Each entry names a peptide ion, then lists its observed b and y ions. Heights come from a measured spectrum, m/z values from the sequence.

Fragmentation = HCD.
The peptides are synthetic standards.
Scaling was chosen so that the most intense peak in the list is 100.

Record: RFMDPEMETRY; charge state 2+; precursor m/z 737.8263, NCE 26
182.081	3	y1
439.230	20	y3
550.244	98	b4
647.289	10	b10^2
647.297	10	b5
699.313	5	y5
776.340	5	b6
907.380	4	b7
925.408	100	y7
1036.423	17	b8
1318.544	3	y10

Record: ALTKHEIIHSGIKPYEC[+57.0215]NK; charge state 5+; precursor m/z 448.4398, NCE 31
147.113	16	y1
185.128	21	b2
261.156	8	y2
276.169	1	b5^2
348.538	4	b9^3
397.232	3	b7^2
405.676	40	y6^2
421.186	13	y3
453.774	2	b8^2
469.724	12	y7^2
482.578	5	y12^3
522.303	2	b9^2
526.266	4	y8^2
550.229	14	y4
554.776	12	y9^2
563.287	11	y14^3
598.292	40	y10^2
608.974	100	y15^3
651.672	10	y16^3
666.822	20	y11^2
680.373	3	b6
685.354	6	y17^3
713.292	13	y5
723.364	5	y12^2
779.906	8	y13^2
793.457	3	b7
810.345	52	y6
844.427	7	y14^2
912.957	3	y15^2
938.440	6	y7

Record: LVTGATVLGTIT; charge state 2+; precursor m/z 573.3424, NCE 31
120.066	96	y1
213.160	100	b2
233.150	45	y2
314.207	16	b3
442.266	15	b5
504.303	10	y5
543.314	51	b6
642.382	51	b7
755.466	20	b8
812.488	11	b9

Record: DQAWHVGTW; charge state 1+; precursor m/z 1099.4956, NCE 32
205.097	2	y1
244.093	23	b2
306.145	2	y2
315.130	56	b3
462.235	3	y4
501.209	20	b4
599.294	45	y5
638.268	100	b5
737.337	48	b6
785.373	9	y6
794.358	13	b7
856.410	3	y7
895.406	7	b8
984.469	2	y8

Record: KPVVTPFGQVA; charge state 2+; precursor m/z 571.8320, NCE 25
189.123	37	y2
325.223	3	b3
413.745	3	b8^2
424.292	22	b4
477.774	31	b9^2
525.340	12	b5
527.308	41	b10^2
618.325	10	y6
719.372	11	y7
769.461	17	b7
826.482	10	b8
954.541	100	b9

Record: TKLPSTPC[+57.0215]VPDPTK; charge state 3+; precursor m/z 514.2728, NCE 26
147.113	6	y1
230.150	18	b2
248.160	1	y2
279.150	19	y5^2
314.687	1	b6^2
328.684	1	y6^2
343.234	9	b3
345.213	51	y3
363.213	1	b7^2
408.700	1	y7^2
440.287	3	b4
443.229	7	b8^2
457.226	86	y8^2
460.240	4	y4
492.763	3	b9^2
507.750	3	y9^2
527.319	6	b5
557.293	100	y5
599.792	7	y11^2
628.366	35	b6
647.329	1	b12^2
656.361	29	y6
720.382	1	y13^2
725.419	1	b7
816.392	18	y7
885.450	15	b8
913.445	32	y8
984.518	4	b9

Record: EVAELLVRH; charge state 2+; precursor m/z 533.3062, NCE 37
156.077	27	y1
229.118	27	b2
262.669	2	y4^2
300.155	11	b3
312.178	20	y2
319.211	6	y5^2
383.732	3	y6^2
411.246	32	y3
419.251	5	y7^2
429.198	4	b4
524.330	55	y4
542.282	2	b5
637.414	64	y5
655.366	1	b6
766.457	41	y6
837.494	100	y7
910.536	4	b8
936.562	3	y8

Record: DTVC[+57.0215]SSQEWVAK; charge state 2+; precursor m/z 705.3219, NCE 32
147.113	16	y1
217.082	49	b2
218.150	39	y2
316.150	11	b3
317.218	25	y3
476.181	4	b4
503.298	32	y4
547.750	13	y9^2
597.285	1	y10^2
632.340	17	y5
760.399	12	y6
847.431	38	y7
934.463	88	y8
1094.494	100	y9
1193.562	15	y10

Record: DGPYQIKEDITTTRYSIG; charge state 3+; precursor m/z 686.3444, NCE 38
173.056	12	b2
189.123	25	y2
270.108	40	b3
433.172	11	b4
561.230	23	b5
595.320	17	y5
674.314	16	b6
696.367	46	y6
797.415	99	y7
898.463	100	y8
931.452	17	b8
1011.547	15	y9
1046.479	29	b9
1126.574	19	y10
1255.616	16	y11
1383.711	12	y12